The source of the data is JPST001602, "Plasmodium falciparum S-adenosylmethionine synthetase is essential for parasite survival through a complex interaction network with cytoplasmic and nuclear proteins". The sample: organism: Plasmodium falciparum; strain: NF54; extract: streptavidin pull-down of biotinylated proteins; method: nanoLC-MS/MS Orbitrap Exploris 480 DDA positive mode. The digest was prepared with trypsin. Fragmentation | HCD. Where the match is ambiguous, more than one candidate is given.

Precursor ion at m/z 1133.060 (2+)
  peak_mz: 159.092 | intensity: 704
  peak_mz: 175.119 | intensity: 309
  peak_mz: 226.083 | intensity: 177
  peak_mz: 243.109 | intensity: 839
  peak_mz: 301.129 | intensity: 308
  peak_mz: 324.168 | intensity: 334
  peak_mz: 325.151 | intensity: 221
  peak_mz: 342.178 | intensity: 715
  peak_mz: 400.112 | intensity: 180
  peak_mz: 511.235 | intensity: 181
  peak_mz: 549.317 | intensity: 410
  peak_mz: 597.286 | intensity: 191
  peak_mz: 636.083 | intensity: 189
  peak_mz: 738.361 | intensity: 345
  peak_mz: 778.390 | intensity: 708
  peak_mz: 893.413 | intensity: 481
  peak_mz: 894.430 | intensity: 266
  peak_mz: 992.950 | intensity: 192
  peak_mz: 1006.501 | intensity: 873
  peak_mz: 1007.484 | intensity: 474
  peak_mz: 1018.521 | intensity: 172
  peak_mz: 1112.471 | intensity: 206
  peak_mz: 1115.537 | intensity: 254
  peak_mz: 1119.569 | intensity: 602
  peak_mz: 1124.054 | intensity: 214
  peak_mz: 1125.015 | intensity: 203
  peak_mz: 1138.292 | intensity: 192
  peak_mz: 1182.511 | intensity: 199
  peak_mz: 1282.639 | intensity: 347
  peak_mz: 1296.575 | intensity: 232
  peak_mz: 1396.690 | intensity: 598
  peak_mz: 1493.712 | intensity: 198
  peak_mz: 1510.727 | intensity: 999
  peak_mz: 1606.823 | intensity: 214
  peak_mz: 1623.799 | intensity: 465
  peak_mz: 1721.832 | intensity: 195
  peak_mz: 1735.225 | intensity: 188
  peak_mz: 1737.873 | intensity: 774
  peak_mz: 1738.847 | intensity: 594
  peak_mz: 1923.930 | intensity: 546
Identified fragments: 159.092: Imm-W, 175.119: y1, 226.083: b2-NH3, 243.109: b2, 301.129: int WN, 324.168: b3-H2O, 325.151: b3-NH3, 342.178: b3, 511.235: b4-NH3, 549.317: y4, 738.361: b6-NH3, 778.390: y6, 893.413: y7, 1006.501: y8, 1119.569: y9, 1124.054: precursor-H2O^2, 1282.639: y10, 1396.690: y11, 1493.712: y12-NH3, 1510.727: y12, 1623.799: y13, 1737.873: y14, 1923.930: y15
Call: QNVWNLNNYIIDNDNIFR - very high, 99%
Formula: C101H149N29O31
Monoisotopic mass: 2264.0974 Da
Explained intensity: 73%
Precursor neutral mass: 2264.105 Da